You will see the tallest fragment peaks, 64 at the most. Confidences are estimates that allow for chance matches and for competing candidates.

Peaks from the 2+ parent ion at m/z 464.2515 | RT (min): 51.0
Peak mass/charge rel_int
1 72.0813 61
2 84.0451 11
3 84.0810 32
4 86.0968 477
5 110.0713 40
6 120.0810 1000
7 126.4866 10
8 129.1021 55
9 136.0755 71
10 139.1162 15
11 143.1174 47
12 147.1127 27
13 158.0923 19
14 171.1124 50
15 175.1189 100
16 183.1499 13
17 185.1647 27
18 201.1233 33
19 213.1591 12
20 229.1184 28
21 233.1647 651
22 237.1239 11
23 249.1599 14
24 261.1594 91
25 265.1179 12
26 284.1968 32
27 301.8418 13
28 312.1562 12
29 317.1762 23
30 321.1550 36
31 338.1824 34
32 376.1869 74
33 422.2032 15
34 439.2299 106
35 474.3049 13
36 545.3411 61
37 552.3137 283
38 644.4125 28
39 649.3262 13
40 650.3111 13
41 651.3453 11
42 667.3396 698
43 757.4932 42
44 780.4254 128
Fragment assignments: 86.0968 immonium L/I, 120.0810 immonium F, 136.0755 immonium Y, 158.0923 y1-NH3, 175.1189 y1, 201.1233 internal LD-CO, 229.1184 internal LD, 233.1647 a2, 237.1239 internal TY-CO, 261.1594 b2, 265.1179 internal TY, 321.1550 y2-NH3, 338.1824 y2, 376.1869 b3, 422.2032 y3-NH3, 439.2299 y3, 552.3137 y4, 649.3262 y5-H2O, 650.3111 y5-NH3, 667.3396 y5, 780.4254 y6
Top candidate: FLDLTYR (high)
Calculated mass: 926.4862 Da
Error: +2.5 ppm
Matched intensity: 86%
Order not shown by the fragments: none

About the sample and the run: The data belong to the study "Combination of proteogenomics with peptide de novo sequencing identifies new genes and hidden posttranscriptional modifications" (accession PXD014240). Organism: Sordaria macrospora. Conditions of this sample: strain: R19027 (wild type); genotype: wild type; genome: PRJNA391581; material: mycelium; time: 7 days; medium: BMM liquid medium; method: trypsin digestion, pH 8. Digest: trypsin.